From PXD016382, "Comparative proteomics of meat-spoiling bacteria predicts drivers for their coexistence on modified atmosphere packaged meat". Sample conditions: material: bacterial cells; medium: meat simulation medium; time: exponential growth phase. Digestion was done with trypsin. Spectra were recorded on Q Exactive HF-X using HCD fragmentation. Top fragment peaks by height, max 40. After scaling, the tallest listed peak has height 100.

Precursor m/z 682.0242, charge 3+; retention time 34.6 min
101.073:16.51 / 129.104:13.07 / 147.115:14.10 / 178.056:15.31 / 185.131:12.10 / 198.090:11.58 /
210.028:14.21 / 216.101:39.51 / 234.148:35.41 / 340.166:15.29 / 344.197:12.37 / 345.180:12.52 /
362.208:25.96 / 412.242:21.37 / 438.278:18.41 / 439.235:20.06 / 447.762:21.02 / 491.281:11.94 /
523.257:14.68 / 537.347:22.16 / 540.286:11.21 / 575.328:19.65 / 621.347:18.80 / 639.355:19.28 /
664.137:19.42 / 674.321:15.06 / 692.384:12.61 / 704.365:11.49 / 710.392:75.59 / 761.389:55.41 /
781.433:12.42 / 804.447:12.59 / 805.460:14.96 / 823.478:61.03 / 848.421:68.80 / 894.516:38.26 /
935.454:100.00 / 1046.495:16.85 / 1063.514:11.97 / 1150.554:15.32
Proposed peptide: TTHVTVALASQSSGENVQSK
Probability: 99%
Could also be: none close
Calculated monoisotopic mass: 2043.0233 Da; Mass error: +13.4 ppm; Observed mass: 2043.051 Da
Ions assigned: 147.115 -> y1, 234.148 -> y2, 362.208 -> y3, 575.328 -> y5, 704.365 -> y6, 761.389 -> y7, 848.421 -> y8, 935.454 -> y9, 1063.514 -> y10, 1150.554 -> y11, 340.166 -> b3, 439.235 -> b4, 540.286 -> b5, 639.355 -> b6, 710.392 -> b7, 823.478 -> b8, 412.242 -> b8++, 894.516 -> b9, 447.762 -> b9++, 491.281 -> b10++, 129.104 -> y1-H2O, 344.197 -> y3-H2O, 345.180 -> y3-NH3, 1046.495 -> y10-NH3, 523.257 -> y10-H2O++, 621.347 -> b6-H2O, 692.384 -> b7-H2O, 805.460 -> b8-H2O, 185.131 -> internal AL, 198.090 -> internal SQ-H2O, 216.101 -> internal SQ, 101.073 -> imm Q